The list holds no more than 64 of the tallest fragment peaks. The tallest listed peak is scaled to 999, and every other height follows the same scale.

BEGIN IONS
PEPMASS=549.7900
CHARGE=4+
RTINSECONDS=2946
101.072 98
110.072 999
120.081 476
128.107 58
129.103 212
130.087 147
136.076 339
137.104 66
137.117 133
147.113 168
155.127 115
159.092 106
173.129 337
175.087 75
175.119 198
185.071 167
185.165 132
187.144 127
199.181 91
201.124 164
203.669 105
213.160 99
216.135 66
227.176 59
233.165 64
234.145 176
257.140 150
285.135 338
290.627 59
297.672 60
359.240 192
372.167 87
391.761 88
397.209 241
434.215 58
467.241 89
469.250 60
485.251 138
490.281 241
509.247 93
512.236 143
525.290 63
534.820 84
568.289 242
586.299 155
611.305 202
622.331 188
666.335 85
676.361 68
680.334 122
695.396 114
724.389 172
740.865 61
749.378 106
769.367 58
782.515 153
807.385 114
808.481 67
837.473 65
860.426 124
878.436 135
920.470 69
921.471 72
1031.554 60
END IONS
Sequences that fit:
  HFSLTLNTNHGHILVDYSK: 90%
Mods: none | Monoisotopic mass: 2195.1124 Da | Explained intensity: 62% | From protein: Glucose-6-phosphate isomerase (GPI, P06744) | Species: Homo sapiens
Marked peaks:
110.072	H immonium
120.081	F immonium
129.103	y1-18
130.087	y1-17
136.076	Y immonium
147.113	y1
173.129	SL-28 internal
185.165	LV-28 internal
199.181	IL-28 internal
201.124	SL internal
213.160	LV internal
216.135	y2-18
227.176	IL internal
234.145	y2
257.140	a2
285.135	b2
372.167	b3
397.209	y3
467.241	b4-18
485.251	b4
512.236	y4
568.289	b5-18
586.299	b5
611.305	y5
680.334	b12^2
724.389	y6
740.865	y13-17^2
749.378	y13^2
837.473	y7
1031.554	y9

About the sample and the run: The biological material was derived from Homo sapiens. Sample conditions: strain: HEK293; material: cells; method: SILAC labelling; fraction: 14. The fragmentation method was HCD.